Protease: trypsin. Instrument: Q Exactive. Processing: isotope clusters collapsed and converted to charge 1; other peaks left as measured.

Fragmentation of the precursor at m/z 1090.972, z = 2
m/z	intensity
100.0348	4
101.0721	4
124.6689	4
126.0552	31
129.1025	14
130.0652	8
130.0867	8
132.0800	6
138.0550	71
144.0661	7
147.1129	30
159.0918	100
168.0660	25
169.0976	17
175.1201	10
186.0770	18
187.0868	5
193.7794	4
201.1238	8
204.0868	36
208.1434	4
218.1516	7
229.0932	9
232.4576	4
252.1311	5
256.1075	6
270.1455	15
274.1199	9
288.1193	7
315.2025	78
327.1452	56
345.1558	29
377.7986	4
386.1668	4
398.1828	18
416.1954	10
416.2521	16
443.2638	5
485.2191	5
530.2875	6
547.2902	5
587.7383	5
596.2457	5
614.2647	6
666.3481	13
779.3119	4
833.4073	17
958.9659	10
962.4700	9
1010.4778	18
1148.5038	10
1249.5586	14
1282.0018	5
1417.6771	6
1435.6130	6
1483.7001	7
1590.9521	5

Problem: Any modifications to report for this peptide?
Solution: Modifications to report: none.

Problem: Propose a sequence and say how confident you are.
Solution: ASWASENGETDAEGTQMTPAK (firm, 99%)

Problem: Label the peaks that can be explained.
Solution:
147.1129  y1
218.1516  y2
315.2025  y3
416.2521  y4
547.2902  y5
833.4073  y8
962.4700  y9
1148.5038  y11
1249.5586  y12
1435.6130  y14
345.1558  b3
416.1954  b4
129.1025  y1-H2O
130.0867  y1-NH3
201.1238  y2-NH3
327.1452  b3-H2O
398.1828  b4-H2O
485.2191  b5-H2O
614.2647  b6-H2O
169.0976  int. PA
256.1075  int. SW-H2O
270.1455  int. TPA
274.1199  int. SW
288.1193  int. ASE
101.0721  imm. Q
159.0918  imm. W

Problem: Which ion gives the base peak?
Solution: Peak m/z 159.0918 -> imm. W: the immonium ion of tryptophan.

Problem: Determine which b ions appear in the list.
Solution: b3 and b4.

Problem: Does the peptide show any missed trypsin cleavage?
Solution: No site was missed.

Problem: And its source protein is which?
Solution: General transcription factor 3C polypeptide 1 (GTF3C1, Q12789), residues 1864 to 1884.